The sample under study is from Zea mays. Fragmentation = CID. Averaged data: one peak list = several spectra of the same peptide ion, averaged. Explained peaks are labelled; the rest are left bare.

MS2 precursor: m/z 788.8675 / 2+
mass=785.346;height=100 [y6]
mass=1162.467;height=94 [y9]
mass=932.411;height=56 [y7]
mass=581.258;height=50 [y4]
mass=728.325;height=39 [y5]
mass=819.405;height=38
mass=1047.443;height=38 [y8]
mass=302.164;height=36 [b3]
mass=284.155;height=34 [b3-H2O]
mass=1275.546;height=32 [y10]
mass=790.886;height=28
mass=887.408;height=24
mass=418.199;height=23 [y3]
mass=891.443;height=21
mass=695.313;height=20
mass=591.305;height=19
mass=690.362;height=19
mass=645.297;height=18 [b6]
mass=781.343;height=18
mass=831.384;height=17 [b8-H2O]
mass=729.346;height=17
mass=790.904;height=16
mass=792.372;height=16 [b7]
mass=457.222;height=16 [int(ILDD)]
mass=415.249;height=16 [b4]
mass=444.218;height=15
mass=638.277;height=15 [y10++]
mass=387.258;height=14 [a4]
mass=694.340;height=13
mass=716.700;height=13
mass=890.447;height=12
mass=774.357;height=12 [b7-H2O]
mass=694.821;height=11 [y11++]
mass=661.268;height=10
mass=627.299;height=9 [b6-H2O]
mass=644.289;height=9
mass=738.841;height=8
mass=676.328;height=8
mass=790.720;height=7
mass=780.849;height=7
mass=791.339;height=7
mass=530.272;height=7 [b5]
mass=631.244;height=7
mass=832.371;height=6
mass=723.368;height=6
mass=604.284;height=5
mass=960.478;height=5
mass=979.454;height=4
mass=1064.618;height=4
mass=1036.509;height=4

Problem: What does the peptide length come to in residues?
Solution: Its length is 13 residues.

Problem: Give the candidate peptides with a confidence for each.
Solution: TSILDDFGFYENR (confident)

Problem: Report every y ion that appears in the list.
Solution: y3, y4, y5, y6, y7, y8, y9, y10 and y11.

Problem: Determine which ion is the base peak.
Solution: m/z 785.346: y6, the last 6 residues (GFYENR), charge 1+.

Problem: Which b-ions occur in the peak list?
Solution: b3, b4, b5, b6 and b7.

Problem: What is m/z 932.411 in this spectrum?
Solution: You are looking at y7 at m/z 932.411, which corresponds to the last 7 residues (FGFYENR), charge 1+.